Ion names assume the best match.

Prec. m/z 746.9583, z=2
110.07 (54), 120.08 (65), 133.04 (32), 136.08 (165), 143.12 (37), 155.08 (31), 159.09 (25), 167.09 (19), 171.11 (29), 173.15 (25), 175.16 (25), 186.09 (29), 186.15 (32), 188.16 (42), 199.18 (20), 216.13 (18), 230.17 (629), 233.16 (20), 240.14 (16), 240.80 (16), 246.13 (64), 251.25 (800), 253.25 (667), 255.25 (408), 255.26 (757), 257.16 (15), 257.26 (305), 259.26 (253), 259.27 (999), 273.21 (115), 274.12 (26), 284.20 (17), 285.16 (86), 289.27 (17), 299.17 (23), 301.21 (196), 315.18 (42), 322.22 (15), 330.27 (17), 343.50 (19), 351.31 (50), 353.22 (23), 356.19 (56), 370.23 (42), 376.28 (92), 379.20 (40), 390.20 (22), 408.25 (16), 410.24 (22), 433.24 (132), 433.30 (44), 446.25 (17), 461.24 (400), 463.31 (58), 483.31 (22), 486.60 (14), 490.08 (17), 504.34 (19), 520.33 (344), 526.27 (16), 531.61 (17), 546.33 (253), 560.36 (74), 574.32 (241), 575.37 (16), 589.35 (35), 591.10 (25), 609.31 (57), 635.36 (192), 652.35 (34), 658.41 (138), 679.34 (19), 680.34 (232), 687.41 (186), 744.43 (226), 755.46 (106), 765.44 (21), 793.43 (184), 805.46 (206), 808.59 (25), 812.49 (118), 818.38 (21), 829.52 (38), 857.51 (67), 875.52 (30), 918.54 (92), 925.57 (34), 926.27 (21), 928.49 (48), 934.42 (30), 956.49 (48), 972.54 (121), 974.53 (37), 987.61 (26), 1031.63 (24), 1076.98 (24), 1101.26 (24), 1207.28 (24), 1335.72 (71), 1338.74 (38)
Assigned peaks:
y1+	376.28
y2+	433.30
y3+	504.34
y5+	658.41
y6+	755.46
y7+	812.49
y8+	925.57
b2+	171.11
b3+	285.16
b4+	356.19
a2+	143.12
a3+	257.16
intact tag	230.17
Peptide matches:
  GINAVLLGPPGAGK[TMT6plex] | likely, 75%
  another sequence or form | unlikely, 25%
Measured neutral mass: 1491.902 Da

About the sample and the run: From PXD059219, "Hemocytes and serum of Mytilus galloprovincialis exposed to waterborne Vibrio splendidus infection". The origin of the sample is Mytilus galloprovincialis. The sample: run type: fraction series; material: hemocytes; tmt mix: 5 control and 5 Vibrio splendidus infected pools; fraction: high pH fraction 6. The digest was prepared with trypsin. Instrument used: LTQ Orbitrap Elite.